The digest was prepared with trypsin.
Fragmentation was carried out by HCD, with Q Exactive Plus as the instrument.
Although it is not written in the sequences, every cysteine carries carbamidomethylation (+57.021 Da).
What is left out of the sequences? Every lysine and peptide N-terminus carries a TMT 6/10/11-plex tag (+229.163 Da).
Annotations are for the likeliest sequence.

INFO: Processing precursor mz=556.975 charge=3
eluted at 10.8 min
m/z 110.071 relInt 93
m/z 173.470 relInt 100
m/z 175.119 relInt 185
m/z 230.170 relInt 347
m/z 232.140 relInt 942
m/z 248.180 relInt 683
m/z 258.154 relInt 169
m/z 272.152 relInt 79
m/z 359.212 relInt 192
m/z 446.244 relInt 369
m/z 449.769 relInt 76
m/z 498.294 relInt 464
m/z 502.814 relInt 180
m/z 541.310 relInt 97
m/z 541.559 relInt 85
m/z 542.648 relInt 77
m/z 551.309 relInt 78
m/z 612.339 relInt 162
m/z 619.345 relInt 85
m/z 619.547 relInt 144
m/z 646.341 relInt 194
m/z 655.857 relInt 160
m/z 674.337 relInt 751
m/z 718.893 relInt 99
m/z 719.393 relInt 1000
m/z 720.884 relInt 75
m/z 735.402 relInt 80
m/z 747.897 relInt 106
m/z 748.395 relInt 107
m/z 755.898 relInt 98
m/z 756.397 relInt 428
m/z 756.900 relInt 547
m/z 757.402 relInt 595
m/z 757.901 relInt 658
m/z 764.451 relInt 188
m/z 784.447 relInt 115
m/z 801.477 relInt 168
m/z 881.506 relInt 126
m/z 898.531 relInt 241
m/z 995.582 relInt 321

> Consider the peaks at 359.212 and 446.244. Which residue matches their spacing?
Taking the difference yields 87.032, in agreement with serine (S), residue mass 87.032.

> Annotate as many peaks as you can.
- y1, 175.119
- y2, 232.140
- y5, 801.477
- y6, 898.531
- y6^2+, 449.769
- y7, 995.582
- y7^2+, 498.294
- y9^2+, 612.339
- y10^2+, 655.857
- b1, 359.212
- b2, 446.244
- b4, 674.337
- b9^2+, 719.393
- b10^2+, 747.897
- y5-NH3, 784.447
- y6-NH3, 881.506
- a4, 646.341
- int(PPPKD), 764.451
- cleaved tag, 230.170
- b10^2+ M+1, 748.395

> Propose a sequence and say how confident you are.
ESPMPPPKDGR
Chance of being right: 99%

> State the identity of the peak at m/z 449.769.
You are looking at y6^2+ at m/z 449.769, which corresponds to the last 6 residues (PPKDGR), charge 2+.

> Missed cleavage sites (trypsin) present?
n = 1; after K8.

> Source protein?
Meiotically up-regulated protein Msb1/Mug8 domain-containing protein (CTHT_0057410, G0SCJ0, Chaetomium thermophilum), residues 728 to 738.

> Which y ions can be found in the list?
y1, y2, y5, y6, y7, y9 and y10.